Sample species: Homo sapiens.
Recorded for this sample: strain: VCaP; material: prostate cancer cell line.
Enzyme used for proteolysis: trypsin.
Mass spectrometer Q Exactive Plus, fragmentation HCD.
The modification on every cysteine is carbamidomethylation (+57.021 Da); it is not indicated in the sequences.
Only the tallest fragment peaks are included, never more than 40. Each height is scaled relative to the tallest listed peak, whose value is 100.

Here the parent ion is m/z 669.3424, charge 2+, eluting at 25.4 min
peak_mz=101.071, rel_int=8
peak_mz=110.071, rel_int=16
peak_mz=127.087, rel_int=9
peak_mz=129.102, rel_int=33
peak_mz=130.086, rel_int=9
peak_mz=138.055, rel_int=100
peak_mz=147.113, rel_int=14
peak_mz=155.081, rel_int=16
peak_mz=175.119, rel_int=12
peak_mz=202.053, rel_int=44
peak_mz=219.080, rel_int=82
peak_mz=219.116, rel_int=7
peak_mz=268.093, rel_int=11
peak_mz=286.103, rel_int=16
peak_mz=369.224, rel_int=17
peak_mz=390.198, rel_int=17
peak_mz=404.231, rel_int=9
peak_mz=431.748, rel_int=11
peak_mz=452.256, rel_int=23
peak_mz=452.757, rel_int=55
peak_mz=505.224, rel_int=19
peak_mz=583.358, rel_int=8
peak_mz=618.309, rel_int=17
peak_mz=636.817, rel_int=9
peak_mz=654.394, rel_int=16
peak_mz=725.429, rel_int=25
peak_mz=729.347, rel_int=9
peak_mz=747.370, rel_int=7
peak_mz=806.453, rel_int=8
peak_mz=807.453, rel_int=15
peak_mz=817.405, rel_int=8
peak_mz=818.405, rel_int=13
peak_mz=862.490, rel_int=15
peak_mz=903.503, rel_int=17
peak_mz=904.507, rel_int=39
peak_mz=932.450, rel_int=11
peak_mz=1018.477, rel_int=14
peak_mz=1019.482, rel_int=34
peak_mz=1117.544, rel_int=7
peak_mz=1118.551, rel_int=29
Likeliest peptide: STESAHAATLPPR
Match confidence: high
Modified residues: none | Formula: C56H92N18O20 | Precursor mass error: -2.5 ppm | Backbone bonds with an ion: 6 of 12 | Protein's organism: Homo sapiens | Order not shown by the fragments: S1-A5, T9-L10
Fragment assignments:
peak_mz=101.071, rel_int=8, id=?
peak_mz=110.071, rel_int=16, id=immonium H
peak_mz=127.087, rel_int=9, id=?
peak_mz=129.102, rel_int=33, id=?
peak_mz=130.086, rel_int=9, id=?
peak_mz=138.055, rel_int=100, id=?
peak_mz=147.113, rel_int=14, id=?
peak_mz=155.081, rel_int=16, id=?
peak_mz=175.119, rel_int=12, id=y1
peak_mz=202.053, rel_int=44, id=?
peak_mz=219.080, rel_int=82, id=?
peak_mz=219.116, rel_int=7, id=?
peak_mz=268.093, rel_int=11, id=?
peak_mz=286.103, rel_int=16, id=?
peak_mz=369.224, rel_int=17, id=y3
peak_mz=390.198, rel_int=17, id=?
peak_mz=404.231, rel_int=9, id=?
peak_mz=431.748, rel_int=11, id=y8^2
peak_mz=452.256, rel_int=23, id=?
peak_mz=452.757, rel_int=55, id=?
peak_mz=505.224, rel_int=19, id=?
peak_mz=583.358, rel_int=8, id=y5
peak_mz=618.309, rel_int=17, id=?
peak_mz=636.817, rel_int=9, id=?
peak_mz=654.394, rel_int=16, id=y6
peak_mz=725.429, rel_int=25, id=y7
peak_mz=729.347, rel_int=9, id=?
peak_mz=747.370, rel_int=7, id=?
peak_mz=806.453, rel_int=8, id=?
peak_mz=807.453, rel_int=15, id=?
peak_mz=817.405, rel_int=8, id=?
peak_mz=818.405, rel_int=13, id=?
peak_mz=862.490, rel_int=15, id=y8
peak_mz=903.503, rel_int=17, id=?
peak_mz=904.507, rel_int=39, id=?
peak_mz=932.450, rel_int=11, id=?
peak_mz=1018.477, rel_int=14, id=?
peak_mz=1019.482, rel_int=34, id=?
peak_mz=1117.544, rel_int=7, id=?
peak_mz=1118.551, rel_int=29, id=?
Likely also present: AM[Oxidation]VSNAQLDNEK (2+), giving y1 147.113, b2 219.080, y3 390.198, y4 505.224, y5 618.309, y7 817.405, y9 1018.477, y10 1117.544